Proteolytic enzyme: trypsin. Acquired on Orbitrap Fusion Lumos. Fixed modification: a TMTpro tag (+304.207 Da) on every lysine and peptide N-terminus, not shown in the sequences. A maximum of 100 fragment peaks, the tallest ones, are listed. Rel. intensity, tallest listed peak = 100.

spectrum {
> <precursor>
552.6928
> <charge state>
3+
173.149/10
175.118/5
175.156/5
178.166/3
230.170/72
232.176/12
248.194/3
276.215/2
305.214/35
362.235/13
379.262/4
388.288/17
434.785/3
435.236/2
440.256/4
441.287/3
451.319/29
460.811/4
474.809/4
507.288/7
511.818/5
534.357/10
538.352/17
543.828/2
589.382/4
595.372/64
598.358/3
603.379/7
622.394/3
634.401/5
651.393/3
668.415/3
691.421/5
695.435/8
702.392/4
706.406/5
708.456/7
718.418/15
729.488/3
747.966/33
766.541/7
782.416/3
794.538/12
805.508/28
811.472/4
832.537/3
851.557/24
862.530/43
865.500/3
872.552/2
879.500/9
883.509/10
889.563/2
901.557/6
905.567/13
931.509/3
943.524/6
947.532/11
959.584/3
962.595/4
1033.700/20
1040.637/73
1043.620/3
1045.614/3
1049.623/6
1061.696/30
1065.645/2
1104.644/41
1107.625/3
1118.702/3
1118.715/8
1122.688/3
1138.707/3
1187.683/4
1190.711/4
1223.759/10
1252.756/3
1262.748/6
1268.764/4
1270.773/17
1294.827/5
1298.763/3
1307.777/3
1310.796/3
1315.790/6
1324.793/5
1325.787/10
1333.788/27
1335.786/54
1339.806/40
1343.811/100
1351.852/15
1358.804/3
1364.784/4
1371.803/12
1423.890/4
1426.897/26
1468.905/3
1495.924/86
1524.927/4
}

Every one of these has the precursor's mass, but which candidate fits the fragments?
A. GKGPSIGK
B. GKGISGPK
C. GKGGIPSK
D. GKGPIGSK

Which one? D, GKGPIGSK.

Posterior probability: 0.99
Interpreted peaks:
305.214	intact tag
362.235	b1
451.319	y1
474.809	b4²⁺
538.352	y2
595.372	y3
603.379	b7²⁺
708.456	y4
766.541	a2
794.538	b2
805.508	y5
851.557	b3
862.530	y6
1033.700	a5
1061.696	b5
1118.715	b6
1294.827	y7